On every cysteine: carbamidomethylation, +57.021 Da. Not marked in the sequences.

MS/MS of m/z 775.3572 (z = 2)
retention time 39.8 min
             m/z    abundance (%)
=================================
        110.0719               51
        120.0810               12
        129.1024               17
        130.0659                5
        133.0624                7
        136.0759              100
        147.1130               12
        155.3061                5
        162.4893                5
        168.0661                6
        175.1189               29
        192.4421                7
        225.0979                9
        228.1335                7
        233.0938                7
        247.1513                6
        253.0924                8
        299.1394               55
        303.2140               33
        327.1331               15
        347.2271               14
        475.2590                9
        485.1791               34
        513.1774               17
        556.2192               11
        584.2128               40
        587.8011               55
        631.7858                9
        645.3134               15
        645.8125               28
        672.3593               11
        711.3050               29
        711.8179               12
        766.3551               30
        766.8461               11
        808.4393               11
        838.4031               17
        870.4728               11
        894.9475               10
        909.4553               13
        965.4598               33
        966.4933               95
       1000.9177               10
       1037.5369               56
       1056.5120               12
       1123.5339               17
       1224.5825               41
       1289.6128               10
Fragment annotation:
147.1130 → y1 +K
303.2140 → y2 +R
475.2590 → y4 +GD
808.4393 → y7 +YGL
966.4933 → y9 +GT
1037.5369 → y10 +A
587.8011 → y11^2 +H
1289.6128 → y12 +D
645.3134 → y12^2
513.1774 → b4
584.2128 → b5 +A
129.1024 → y1-H2O
233.0938 → a2
485.1791 → a4
556.2192 → a5
766.3551 → prec-H2O^2
766.8461 → prec-NH3^2
225.0979 → int(DH-CO)
228.1335 → int(GLG)
253.0924 → int(DH)
110.0719 → imm H
136.0759 → imm Y
Leading candidate: MEDHAGTYGLGDRK, probability 99%
Modifications: none
Monoisotopic mass: 1548.6991 Da
Precursor error: +0.5 ppm
From protein: Microtubule-associated protein tau (MAPT, P10636)
Protein's organism: Homo sapiens

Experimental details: Sample: Homo sapiens. Precursor fragmentation: HCD.